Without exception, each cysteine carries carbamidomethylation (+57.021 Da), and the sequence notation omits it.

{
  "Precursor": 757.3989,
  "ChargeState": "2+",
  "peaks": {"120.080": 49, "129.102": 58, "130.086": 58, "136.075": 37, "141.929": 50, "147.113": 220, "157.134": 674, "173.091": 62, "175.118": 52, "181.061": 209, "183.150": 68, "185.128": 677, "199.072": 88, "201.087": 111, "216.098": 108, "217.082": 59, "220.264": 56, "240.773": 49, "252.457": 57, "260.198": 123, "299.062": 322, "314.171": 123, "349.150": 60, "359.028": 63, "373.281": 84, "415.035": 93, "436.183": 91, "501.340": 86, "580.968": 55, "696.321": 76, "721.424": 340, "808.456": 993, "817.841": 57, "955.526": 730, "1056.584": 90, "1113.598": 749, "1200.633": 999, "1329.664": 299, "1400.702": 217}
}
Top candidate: LAESGTFSGYQIIK
Estimated confidence: 0.99
Mods: none
Molecular formula: C69H108N16O22
Theoretical neutral mass: 1512.7824 Da
Mass error: +0.6 ppm
Backbone bonds with an ion: 11 of 13
Source protein: Guanine deaminase (LOC113499175, A0A7E5W3W7)
Residues: 47-60
Precursor neutral mass: 1512.783 Da
Residues the ladder does not order: G5-T6, G9-Y10
Assigned peaks: 147.113 is y1 +K | 260.198 is y2 +I | 373.281 is y3 +I | 501.340 is y4 +Q | 721.424 is y6 +GY | 808.456 is y7 +S | 955.526 is y8 +F | 1113.598 is y10 +GT | 1200.633 is y11 +S | 1329.664 is y12 +E | 1400.702 is y13 +A | 185.128 is b2 +LA | 314.171 is b3 +E | 129.102 is y1-H2O | 130.086 is y1-NH3 | 157.134 is a2 | 173.091 is AE-CO internal | 199.072 is ES-H2O internal | 201.087 is AE internal | 217.082 is ES internal | 349.150 is GYQ internal | 436.183 is SGYQ internal | 120.080 is imm. F | 136.075 is imm. Y

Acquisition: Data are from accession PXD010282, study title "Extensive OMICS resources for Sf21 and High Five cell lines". Species in the dataset: Spodoptera frugiperda and Trichoplusia ni. Experimental condition: strain: High Five; material: cells; extract: tryptic peptides, high pH reversed-phase prefractionated; method: MaxQuant Andromeda peak list, HCD FTMS. Cleaved with trypsin. Fragment peaks have been charge-reduced to 1+ wherever their charge could be determined.